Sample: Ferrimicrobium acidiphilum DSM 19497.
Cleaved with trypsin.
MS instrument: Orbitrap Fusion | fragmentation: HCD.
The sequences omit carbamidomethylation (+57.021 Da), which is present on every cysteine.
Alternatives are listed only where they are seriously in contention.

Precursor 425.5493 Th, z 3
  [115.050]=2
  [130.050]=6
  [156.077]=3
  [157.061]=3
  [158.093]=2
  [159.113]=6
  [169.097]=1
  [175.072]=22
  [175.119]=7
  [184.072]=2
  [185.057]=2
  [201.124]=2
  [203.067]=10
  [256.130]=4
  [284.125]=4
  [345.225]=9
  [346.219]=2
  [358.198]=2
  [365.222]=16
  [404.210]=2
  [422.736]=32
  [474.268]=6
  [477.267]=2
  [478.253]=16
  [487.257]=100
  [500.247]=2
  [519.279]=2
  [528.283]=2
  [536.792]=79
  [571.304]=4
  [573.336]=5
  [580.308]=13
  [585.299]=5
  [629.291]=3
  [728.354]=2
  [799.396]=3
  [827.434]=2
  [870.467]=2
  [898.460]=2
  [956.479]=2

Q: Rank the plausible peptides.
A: DSVEDRVEGLR
Confidence: 99%
Lower-ranked matches: none

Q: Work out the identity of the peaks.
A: 487.257 is y8^2+ | 536.792 is y9^2+ | 422.736 is y7^2+ | 175.072 is a2 | 478.253 is y8-H2O^2+ | 365.222 is y6^2+ | 580.308 is y10^2+ | 203.067 is b2 | 345.225 is y3 | 175.119 is y1 | 474.268 is y4 | 573.336 is y5 | 284.125 is b3-H2O | 571.304 is y10-H2O^2+ | 500.247 is internal-VEDR | 528.283 is y9-NH3^2+ | 185.057 is b2-H2O | 827.434 is y7-NH3 | 358.198 is y9^3+ | 956.479 is y8-NH3 | 158.093 is y1-NH3